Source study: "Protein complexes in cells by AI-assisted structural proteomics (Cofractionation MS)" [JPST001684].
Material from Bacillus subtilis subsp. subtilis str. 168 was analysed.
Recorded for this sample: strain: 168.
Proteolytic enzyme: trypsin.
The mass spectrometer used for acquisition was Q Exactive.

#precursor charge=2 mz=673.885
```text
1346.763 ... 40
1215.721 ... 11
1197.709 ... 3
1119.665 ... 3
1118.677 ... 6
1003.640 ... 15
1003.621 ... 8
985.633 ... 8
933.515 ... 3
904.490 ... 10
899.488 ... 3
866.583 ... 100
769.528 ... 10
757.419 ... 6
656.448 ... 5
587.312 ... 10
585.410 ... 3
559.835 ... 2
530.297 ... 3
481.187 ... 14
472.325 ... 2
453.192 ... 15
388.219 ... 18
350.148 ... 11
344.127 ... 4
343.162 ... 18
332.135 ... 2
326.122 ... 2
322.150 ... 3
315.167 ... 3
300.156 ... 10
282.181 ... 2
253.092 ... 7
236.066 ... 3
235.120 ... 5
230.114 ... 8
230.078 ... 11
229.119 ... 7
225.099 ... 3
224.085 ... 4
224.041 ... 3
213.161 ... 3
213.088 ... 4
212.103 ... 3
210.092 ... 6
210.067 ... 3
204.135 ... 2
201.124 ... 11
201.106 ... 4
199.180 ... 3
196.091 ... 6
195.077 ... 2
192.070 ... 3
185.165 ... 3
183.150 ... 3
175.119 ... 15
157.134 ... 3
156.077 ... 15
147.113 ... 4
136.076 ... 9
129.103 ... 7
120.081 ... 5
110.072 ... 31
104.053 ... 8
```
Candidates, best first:
1. MPDHPLALALIR	99%
Matched intensity: 58%; Bond coverage: 9 of 11; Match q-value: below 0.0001; Protein: Threonylcarbamoyl-AMP synthase (ywlC, P39153); Location: 128-139; Species: Bacillus subtilis; Observed mass: 1345.755 Da; Order not shown by the fragments: A9-I11
Fragment matches:
- 104.053: imm M
- 110.072: imm H
- 175.119: y1
- 201.106: a2
- 213.088: PD internal
- 225.099: DH-CO internal
- 235.120: HP internal
- 253.092: DH internal
- 282.181: PLA internal
- 326.122: b3-H2O
- 344.127: b3
- 350.148: PDH internal
- 453.192: a4
- 472.325: y4
- 481.187: b4
- 559.835: y10 2+
- 585.410: y5
- 656.448: y6
- 769.528: y7
- 866.583: y8
- 1003.640: y9
- 1118.677: y10
- 1197.709: y11-H2O
- 1215.721: y11
- 1346.763: precursor